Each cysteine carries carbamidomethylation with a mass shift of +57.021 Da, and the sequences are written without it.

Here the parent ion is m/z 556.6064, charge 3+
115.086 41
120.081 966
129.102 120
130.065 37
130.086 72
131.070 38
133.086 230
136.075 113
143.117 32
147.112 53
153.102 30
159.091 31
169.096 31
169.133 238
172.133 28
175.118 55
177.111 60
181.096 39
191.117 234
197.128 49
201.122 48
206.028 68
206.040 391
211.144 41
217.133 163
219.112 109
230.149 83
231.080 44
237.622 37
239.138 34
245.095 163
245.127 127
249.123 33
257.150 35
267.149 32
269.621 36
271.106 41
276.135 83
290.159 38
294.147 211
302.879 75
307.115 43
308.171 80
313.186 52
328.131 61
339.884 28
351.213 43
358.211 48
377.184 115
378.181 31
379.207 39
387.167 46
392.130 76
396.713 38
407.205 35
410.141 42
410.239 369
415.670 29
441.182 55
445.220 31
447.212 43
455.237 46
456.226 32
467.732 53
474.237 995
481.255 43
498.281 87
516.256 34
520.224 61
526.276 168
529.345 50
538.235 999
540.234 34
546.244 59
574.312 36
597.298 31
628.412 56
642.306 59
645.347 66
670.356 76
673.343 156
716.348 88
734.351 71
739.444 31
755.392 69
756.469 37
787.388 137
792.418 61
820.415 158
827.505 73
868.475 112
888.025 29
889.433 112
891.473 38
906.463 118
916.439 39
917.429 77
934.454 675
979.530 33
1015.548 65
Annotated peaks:
| m/z | ion |
|---|---|
| 538.24 | y4 |
| 474.24 | y4-CH4SO |
| 120.08 | imm. F |
| 934.45 | b8 |
| 191.12 | a2 |
| 294.15 | y2 |
| 526.28 | b5 |
| 820.42 | b7 |
| 673.34 | b6 |
| 129.10 | y1-H2O |
| 906.46 | a8 |
| 377.18 | y3-CH4SO |
| 219.11 | b2 |
| 498.28 | a5 |
| 230.15 | y2-CH4SO |
| 276.14 | b3 |
| 308.17 | int(GLH) |
| 917.43 | b8-NH3 |
| 670.36 | y6-CH4SO |
| 392.13 | int(PM(ox)M(ox)) |
| 130.09 | y1-NH3 |
| 734.35 | y6 |
| 645.35 | a6 |
| 792.42 | a7 |
| 520.22 | y4-H2O |
| 546.24 | int(HFFN) |
| 441.18 | y3 |
| 467.73 | b8(2+) |
| 147.11 | y1 |
| 455.24 | int(GLHF) |
| 379.21 | int(AGLH) |
| 916.44 | b8-H2O |
| 237.62 | y4-CH4SO(2+) |
| 269.62 | y4(2+) |
| 516.26 | b9(2+) |
Top hit: FAGLHFFNPVPM(ox)M(ox)K (confidence 0.99)
PTMs: oxidation on M12 and oxidation on M13
Chemical formula: C79H114N18O18S2
Theoretical neutral mass: 1666.8000 Da
Backbone bonds with an ion: 11 of 13
Measured neutral mass: 1666.797 Da
Order taken from the database: F1-A2, L4-H5

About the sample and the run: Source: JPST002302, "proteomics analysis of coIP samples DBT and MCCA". Organism(s): Mus musculus. The protease here was trypsin. Fragmentation: HCD; instrument: Q Exactive.